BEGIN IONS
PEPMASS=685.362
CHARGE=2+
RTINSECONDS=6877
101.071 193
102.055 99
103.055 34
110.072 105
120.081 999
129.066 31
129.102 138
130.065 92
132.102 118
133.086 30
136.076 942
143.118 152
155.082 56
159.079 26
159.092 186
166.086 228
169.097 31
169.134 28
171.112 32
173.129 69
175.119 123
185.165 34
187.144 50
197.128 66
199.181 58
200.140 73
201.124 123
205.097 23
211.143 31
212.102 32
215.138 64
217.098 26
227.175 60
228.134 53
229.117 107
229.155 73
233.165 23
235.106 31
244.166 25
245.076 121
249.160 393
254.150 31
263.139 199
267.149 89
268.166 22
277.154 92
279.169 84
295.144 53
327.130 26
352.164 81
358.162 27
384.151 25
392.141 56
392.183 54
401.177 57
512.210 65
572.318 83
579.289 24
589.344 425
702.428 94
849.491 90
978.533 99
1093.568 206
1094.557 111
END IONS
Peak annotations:
y1: 175.119
y5: 589.344
y6: 702.428
y7: 849.491
y8: 978.533
y9: 1093.568
b2: 277.154
b3: 392.183
y5-NH3: 572.318
a2: 249.160
int(GI-CO): 143.118
int(PG): 155.082
int(GI): 171.112
int(LD-CO): 201.124
int(IP): 211.143
int(LD): 229.117
int(DE): 245.076
int(IPG): 268.166
int(LDE): 358.162
int(DEF): 392.141
imm E: 102.055
imm F: 120.081
imm Y: 136.076
Top candidate: YLDEFIPGIFR [near certain]
Modifications: none; Calculated mass: 1368.7078 Da; Explained intensity: 61%; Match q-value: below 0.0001; From protein: DmX-like protein 2 (dmxl2, U5U756); Location: 511-521; Order not fixed by the main ion series: Y1-L2, P7-F10

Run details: Biological source: Danio rerio. Recorded for this sample: material: whole larvae; time: 6 days post fertilization. Digestion: trypsin. Analysis was carried out on Q Exactive.